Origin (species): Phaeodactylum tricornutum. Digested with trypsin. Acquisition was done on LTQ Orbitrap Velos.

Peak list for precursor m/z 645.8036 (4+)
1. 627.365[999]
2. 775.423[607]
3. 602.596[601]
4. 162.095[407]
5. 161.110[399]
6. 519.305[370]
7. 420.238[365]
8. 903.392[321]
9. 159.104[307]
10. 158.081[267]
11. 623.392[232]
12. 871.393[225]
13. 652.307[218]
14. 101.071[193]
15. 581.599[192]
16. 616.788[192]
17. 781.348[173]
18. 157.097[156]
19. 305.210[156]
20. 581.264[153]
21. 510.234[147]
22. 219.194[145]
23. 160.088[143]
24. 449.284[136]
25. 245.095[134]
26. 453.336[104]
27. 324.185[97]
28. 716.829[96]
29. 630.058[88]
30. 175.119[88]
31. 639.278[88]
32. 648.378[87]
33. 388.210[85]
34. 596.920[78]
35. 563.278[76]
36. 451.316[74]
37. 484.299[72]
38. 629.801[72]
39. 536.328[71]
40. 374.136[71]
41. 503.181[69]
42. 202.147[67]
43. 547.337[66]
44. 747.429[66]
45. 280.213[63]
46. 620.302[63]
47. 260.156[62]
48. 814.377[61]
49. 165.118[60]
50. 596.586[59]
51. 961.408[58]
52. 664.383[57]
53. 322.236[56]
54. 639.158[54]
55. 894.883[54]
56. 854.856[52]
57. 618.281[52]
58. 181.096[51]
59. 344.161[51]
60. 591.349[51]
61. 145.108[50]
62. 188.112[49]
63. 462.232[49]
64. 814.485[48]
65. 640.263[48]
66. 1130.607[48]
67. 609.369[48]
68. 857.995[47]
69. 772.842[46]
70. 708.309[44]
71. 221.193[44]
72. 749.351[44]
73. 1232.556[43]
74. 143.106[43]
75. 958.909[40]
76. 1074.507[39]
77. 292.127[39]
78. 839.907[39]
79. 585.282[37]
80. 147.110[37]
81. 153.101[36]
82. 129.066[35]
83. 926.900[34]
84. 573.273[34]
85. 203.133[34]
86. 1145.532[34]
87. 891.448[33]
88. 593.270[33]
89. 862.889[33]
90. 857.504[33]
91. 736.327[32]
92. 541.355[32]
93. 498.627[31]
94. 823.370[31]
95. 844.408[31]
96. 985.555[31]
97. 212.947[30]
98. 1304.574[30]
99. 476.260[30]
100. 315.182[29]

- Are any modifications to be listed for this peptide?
  Reportable modification: yes; an iTRAQ 8-plex tag on the N-terminus, oxidation on M6 and oxidation on M13.

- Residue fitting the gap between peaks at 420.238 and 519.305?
  With a residue mass of 99.068, valine (V) matches the gap of 99.067.

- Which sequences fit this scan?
  [+304.2054]-DVQQPM[+15.9949]EEASALM[+15.9949]NHTESAR (prob. 99%)

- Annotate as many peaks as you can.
  775.423 is b4; 602.596 is y16 3+; 519.305 is b2; 420.238 is b1; 903.392 is y16 2+; 871.393 is y16-CH4SO 2+; 652.307 is y12 2+; 101.071 is imm(Q); 616.788 is y11 2+; 781.348 is y14 2+; 305.210 is tag ion; 716.829 is y13 2+; 175.119 is y1; 563.278 is y5; 629.801 is prec-CH4SO 4+; 374.136 is int. PM[+15.9949]E; 503.181 is int. PM[+15.9949]EE; 747.429 is a4; 620.302 is y12-CH4SO 2+; 814.377 is y7; 961.408 is y8; 894.883 is y16-NH3 2+; 854.856 is y15 2+; 462.232 is y4; 772.842 is y14-NH3 2+; 708.309 is y13-NH3 2+; 749.351 is y14-CH4SO 2+; 1232.556 is y11; 958.909 is y17-NH3 2+; 1074.507 is y9; 573.273 is y10 2+; 1145.532 is y10; 315.182 is y3-H2O

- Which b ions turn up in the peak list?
  b1, b2 and b4.

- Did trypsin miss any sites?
  It has none.

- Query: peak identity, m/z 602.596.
  m/z 602.596 is labelled y16 3+, which refers to the last 16 residues (PMEEASALMNHTESAR), charge 3+.

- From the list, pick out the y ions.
  y1, y4, y5, y7, y8, y9, y10, y11, y12, y13, y14, y15 and y16.